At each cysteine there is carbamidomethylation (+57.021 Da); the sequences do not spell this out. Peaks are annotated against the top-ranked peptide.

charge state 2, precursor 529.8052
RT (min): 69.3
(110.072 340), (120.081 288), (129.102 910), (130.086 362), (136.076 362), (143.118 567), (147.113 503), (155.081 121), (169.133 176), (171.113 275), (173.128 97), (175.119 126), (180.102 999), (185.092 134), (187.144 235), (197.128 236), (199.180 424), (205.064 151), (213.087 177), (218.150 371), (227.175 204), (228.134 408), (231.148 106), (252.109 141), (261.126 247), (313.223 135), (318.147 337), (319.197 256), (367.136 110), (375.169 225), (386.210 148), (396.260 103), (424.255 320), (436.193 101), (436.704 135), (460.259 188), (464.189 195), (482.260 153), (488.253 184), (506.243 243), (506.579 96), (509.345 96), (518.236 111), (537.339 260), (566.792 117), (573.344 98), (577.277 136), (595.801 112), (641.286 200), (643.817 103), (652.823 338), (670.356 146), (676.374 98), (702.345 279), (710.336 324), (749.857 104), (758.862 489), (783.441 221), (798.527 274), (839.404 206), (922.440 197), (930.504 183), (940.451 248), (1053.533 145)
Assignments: 180.102 (y4-NH3²⁺); 129.102 (y1-H2O); 147.113 (y1); 218.150 (y2); 130.086 (y1-NH3); 120.081 (immonium F); 783.441 (y7); 930.504 (y8); 670.356 (y6)
Top candidate: KFIFFSAAK [0.99]
Calculated monoisotopic mass: 1057.5961 Da
Mass error: -0.2 ppm
Explained intensity: 26%
Bonds covered: 5 of 8
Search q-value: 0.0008
Species: Phaffia rhodozyma
Order taken from the database: F4-A7
Likely interfering peptide: LM(ox)GLGLPDGGHLTHGYYTAK, 4+, precursor 530.02. Ions: 261.126 (b2); 318.147 (b3); 319.197 (y3); 482.260 (y4); 488.253 (b5); 702.345 (y6); 839.404 (y7); 940.451 (y8); 1053.533 (y9)

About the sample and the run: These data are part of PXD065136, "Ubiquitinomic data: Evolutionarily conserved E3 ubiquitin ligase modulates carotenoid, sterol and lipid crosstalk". Source species: Phaffia rhodozyma. Conditions of this sample: strain: CBS 6938; material: cells; time: 12 h culture; extract: K-ε-GG ubiquitin remnant peptide enrichment. Digest: trypsin. How were the spectra acquired? On Q Exactive HF-X, using HCD.